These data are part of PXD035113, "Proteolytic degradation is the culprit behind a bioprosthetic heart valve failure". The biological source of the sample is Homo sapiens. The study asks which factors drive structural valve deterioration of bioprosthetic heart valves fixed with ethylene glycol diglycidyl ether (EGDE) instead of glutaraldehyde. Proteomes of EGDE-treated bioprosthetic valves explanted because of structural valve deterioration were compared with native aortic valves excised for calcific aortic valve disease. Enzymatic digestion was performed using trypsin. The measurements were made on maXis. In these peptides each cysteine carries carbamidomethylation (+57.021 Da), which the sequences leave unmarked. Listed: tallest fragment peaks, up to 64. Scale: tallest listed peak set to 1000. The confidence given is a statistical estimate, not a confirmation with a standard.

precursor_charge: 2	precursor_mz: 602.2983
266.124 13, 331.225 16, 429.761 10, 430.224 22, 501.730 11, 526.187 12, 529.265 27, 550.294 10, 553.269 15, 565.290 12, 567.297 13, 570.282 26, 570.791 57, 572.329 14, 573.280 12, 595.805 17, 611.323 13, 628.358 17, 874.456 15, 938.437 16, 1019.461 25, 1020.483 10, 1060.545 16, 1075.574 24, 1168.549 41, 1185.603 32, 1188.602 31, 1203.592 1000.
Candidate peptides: {"ALCSGSPAERR": "90%"}
Modified residues: only the fixed ones
Molecular formula: C47H82N18O17S
Monoisotopic mass: 1202.5826 Da
Mass error: -0.5 ppm
Intensity explained: 72%
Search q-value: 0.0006
Protein: Thymidine phosphorylase (TYMP, P19971)
Protein's organism: Homo sapiens
Measured neutral mass: 1202.582 Da
Stretches of unproven order: A1-L2, S4-S6, P7-E9
Annotated peaks:
y2: 331.225
y8++: 430.224
y9-NH3++: 501.730
y5-NH3: 611.323
y5: 628.358
y9: 1019.461
p: 1203.592